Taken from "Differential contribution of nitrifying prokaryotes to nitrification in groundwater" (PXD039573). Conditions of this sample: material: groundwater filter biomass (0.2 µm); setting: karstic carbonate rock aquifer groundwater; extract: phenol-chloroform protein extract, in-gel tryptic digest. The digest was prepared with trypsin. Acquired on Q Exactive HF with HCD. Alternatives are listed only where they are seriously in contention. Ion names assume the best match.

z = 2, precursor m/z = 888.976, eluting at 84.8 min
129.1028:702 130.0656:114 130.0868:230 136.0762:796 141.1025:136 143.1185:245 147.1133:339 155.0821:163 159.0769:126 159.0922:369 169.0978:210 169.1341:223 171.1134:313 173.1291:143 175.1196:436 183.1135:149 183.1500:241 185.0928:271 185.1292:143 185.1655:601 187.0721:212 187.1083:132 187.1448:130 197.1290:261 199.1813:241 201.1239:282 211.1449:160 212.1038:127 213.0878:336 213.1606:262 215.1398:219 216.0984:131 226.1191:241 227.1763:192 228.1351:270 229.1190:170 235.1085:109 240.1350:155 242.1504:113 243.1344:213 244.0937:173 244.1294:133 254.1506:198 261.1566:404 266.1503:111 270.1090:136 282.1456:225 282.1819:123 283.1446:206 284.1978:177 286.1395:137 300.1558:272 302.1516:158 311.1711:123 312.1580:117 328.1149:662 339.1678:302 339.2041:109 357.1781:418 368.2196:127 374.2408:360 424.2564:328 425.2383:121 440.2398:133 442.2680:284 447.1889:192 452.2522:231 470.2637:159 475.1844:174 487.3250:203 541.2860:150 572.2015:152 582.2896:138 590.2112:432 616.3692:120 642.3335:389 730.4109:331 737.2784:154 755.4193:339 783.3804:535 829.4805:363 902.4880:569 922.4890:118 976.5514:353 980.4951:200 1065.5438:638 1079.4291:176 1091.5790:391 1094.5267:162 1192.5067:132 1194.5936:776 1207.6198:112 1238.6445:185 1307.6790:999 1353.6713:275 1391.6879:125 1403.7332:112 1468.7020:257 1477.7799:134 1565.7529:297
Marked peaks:
175.12: y1 +R
440.24: y4 +HGA
541.29: y5 +T
642.33: y6 +T
755.42: y7 +I
902.49: y8 +F
1065.54: y9 +Y
1194.59: y10 +E
1307.68: y11 +L
1477.78: y13 +GI
187.07: b2 +EG
300.16: b3 +L
357.18: b4 +G
470.26: b5 +I
1403.73: y12-NH3
282.15: b3-H2O
339.17: b4-H2O
452.25: b5-H2O
159.08: a2
442.27: a5
228.14: internal GLG
284.20: internal LGI
136.08: immonium Y
Best hit: EGLGILEYFITTHGAR
Conf.: 99%
Calculated mass: 1775.9206 Da; Backbone bonds with an ion: 12 of 15; Observed mass: 1775.937 Da; Residues whose order the peaks leave open: E1-G2, H13-A15